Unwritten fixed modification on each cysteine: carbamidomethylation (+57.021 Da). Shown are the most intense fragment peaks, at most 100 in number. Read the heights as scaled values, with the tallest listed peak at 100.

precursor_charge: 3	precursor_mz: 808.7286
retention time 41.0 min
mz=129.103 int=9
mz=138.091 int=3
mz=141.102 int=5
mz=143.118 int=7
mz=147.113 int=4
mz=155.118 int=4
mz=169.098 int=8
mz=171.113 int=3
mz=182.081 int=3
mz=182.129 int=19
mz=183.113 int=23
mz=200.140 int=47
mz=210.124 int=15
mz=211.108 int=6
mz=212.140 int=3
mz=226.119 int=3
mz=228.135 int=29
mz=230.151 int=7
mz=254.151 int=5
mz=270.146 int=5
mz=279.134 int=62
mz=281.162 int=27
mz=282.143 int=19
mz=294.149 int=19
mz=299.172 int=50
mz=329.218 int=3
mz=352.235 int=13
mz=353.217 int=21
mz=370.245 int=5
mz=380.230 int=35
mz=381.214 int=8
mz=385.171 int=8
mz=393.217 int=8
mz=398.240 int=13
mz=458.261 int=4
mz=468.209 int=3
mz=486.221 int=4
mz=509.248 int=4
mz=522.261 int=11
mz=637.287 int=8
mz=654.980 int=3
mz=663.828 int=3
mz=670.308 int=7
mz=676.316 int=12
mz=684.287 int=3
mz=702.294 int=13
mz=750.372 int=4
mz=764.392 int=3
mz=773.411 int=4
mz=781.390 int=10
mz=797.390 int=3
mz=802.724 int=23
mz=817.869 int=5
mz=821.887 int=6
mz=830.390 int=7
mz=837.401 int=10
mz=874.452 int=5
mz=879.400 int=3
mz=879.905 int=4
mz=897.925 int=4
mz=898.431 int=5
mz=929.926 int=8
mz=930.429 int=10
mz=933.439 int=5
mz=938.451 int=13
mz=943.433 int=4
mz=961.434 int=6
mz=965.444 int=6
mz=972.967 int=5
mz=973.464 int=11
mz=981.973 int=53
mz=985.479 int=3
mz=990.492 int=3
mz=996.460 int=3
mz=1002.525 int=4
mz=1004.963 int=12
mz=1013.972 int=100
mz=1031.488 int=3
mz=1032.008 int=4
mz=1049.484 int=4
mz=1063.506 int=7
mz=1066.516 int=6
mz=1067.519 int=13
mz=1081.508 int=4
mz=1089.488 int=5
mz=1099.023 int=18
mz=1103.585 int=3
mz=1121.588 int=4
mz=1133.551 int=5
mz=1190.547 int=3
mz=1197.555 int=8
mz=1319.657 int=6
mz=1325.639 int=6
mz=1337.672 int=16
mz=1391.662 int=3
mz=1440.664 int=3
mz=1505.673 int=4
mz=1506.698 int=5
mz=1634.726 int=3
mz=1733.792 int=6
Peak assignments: 147.113 is y1 +K; 294.149 is y2 +M[Oxidation]; 393.217 is y3 +V; 522.261 is y4 +E; 637.287 is y5 +D; 750.372 is y6 +L; 837.401 is y7 +S; 938.451 is y8 +T; 1066.516 is y9 +Q; 1197.555 is y10 +M; 1325.639 is y11 +K; 1440.664 is y12 +D; 821.887 is y14 2+ +TT; 879.400 is y15 2+ +D; 929.926 is y16 2+ +T; 965.444 is y17 2+ +A; 1013.972 is y18 2+ +P; 1063.506 is y19 2+ +V; 1099.023 is y20 2+ +A; 228.135 is b2 +QV; 299.172 is b3 +A; 398.240 is b4 +V; 129.103 is y1-H2O; 230.151 is y2-CH4SO; 329.218 is y3-CH4SO; 458.261 is y4-CH4SO; 773.411 is y7-CH4SO; 874.452 is y8-CH4SO; 1049.484 is y9-NH3; 1133.551 is y10-CH4SO; 897.925 is y16-CH4SO 2+; 981.973 is y18-CH4SO 2+; 1004.963 is y18-H2O 2+; 210.124 is b2-H2O; 211.108 is b2-NH3; 281.162 is b3-H2O; 282.143 is b3-NH3; 380.230 is b4-H2O; 381.214 is b4-NH3; 764.392 is b8-H2O; 1081.508 is b11-H2O; 200.140 is a2; 370.245 is a4; 802.724 is precursor-H2O 3+; 141.102 is int(PA-CO); 143.118 is int(VA-CO); 169.098 is int(PA); 171.113 is int(VA); 270.146 is int(PAT); 385.171 is int(PATD); 486.221 is int(PATDT); 879.905 is y15 2+ isotope; 898.431 is y16-CH4SO 2+ isotope; 930.429 is y16 2+ isotope
Best match: QVAVPATDTTDKMQTSLDEVM[Oxidation]K
Confidence in the match: 99%
Formula: C100H170N26O39S2 | Calculated mass: 2423.1560 Da | Mass error: +3.3 ppm | Bond coverage: 19 of 21 | From protein: Leucine-rich repeat-containing protein 4 (LRRC4, Q9HBW1) | Taxon: Homo sapiens | Precursor neutral mass: 2423.164 Da

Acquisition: The sample was taken from Homo sapiens. Digest: trypsin. Peptides were fragmented with HCD.